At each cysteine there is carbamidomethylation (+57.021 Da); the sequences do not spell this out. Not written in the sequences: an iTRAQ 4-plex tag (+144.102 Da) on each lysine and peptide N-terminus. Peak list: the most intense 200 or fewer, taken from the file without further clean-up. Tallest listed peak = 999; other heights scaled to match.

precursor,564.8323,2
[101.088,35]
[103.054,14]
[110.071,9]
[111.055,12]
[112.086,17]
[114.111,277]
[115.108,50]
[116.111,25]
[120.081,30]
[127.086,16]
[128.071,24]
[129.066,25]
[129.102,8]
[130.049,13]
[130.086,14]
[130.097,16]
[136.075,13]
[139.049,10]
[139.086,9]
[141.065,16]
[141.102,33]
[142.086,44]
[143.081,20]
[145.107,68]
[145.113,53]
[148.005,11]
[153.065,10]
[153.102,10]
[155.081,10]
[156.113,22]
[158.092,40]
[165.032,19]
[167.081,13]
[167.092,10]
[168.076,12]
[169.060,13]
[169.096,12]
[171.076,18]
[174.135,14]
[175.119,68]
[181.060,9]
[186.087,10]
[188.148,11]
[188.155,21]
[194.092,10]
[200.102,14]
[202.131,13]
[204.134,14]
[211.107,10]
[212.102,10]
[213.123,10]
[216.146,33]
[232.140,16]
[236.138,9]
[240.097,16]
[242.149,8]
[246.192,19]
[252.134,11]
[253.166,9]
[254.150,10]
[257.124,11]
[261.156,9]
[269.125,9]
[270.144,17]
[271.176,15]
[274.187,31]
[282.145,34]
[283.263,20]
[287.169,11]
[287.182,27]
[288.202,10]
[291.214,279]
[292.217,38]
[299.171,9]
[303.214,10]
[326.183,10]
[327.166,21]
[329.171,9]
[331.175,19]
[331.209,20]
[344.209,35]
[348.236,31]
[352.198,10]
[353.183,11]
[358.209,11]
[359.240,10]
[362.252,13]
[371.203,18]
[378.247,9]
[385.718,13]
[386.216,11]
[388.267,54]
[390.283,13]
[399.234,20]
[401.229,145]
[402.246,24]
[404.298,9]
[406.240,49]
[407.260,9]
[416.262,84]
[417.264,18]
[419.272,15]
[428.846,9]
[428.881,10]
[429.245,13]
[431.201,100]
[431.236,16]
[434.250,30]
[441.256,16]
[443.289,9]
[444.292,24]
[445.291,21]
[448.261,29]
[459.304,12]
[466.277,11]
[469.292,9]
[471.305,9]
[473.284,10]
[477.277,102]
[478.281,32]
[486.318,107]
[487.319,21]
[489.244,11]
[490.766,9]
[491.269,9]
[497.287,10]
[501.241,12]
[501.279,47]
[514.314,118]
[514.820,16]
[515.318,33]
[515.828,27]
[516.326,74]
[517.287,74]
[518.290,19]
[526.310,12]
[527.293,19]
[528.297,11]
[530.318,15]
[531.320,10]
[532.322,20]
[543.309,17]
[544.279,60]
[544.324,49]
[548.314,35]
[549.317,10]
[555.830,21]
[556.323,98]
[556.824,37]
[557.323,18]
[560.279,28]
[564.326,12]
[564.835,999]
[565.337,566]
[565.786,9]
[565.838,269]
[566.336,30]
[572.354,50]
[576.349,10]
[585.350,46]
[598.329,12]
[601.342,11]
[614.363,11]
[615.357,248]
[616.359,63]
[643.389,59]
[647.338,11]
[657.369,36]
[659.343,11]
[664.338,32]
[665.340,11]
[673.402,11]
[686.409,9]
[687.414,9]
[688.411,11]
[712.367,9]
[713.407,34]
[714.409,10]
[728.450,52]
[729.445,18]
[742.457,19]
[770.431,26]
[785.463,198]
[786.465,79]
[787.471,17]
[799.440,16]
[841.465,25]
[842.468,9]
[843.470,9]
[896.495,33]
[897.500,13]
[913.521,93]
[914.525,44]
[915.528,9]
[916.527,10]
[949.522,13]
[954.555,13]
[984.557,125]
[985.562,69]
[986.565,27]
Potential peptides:
1. AQGIAQGAIR | secure, 99%
Calculated monoisotopic mass: 1127.6533 Da; Matched intensity: 57%; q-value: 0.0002; Protein match: Laminin subunit beta-2 (LAMB2, P55268); Measured neutral mass: 1127.650 Da
Labelled peaks:
112.086 → Imm-R-NH3
114.111 → reporter ion
115.108 → reporter ion
116.111 → reporter ion
158.092 → y(1)-NH3
175.119 → y(1)
188.155 → a(1)
216.146 → b(1)
242.149 → internal GIA
257.124 → internal AQG
271.176 → y(2)-NH3
288.202 → y(2)
299.171 → internal QGI
344.209 → b(2)
359.240 → y(3)
399.234 → y(4)-NH3
401.229 → b(3)
416.262 → y(4)
417.264 → y(4) isotope
486.318 → a(4)
487.319 → a(4) isotope
497.287 → b(4)-NH3
514.314 → b(4)
515.318 → b(4) isotope
527.293 → y(5)-NH3
528.297 → y(5)-NH3 isotope
544.324 → y(5)
555.830 → precursor-H2O²⁺
556.323 → precursor-NH3²⁺
556.824 → precursor-NH3²⁺ isotope
557.323 → precursor-NH3²⁺ 2nd isotope
564.835 → precursor²⁺
565.337 → precursor²⁺ isotope
565.838 → precursor²⁺ 2nd isotope
566.336 → precursor²⁺ 3rd isotope
585.350 → b(5)
598.329 → y(6)-NH3
615.357 → y(6)
616.359 → y(6) isotope
713.407 → b(6)
714.409 → b(6) isotope
728.450 → y(7)
770.431 → b(7)
785.463 → y(8)
786.465 → y(8) isotope
787.471 → y(8) 2nd isotope
841.465 → b(8)
842.468 → b(8) isotope
843.470 → b(8) 2nd isotope
896.495 → y(9)-NH3
897.500 → y(9)-NH3 isotope
913.521 → y(9)
914.525 → y(9) isotope
915.528 → y(9) 2nd isotope
916.527 → y(9) 3rd isotope
954.555 → b(9)

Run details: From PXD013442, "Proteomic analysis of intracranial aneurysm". The sample analysed here came from Homo sapiens. Sample details: material: brain vessel tissue; groups in itraq mix: control and three intracranial aneurysm subgroups (pooled). The protease here was trypsin. Spectra were recorded on LTQ Orbitrap using HCD fragmentation.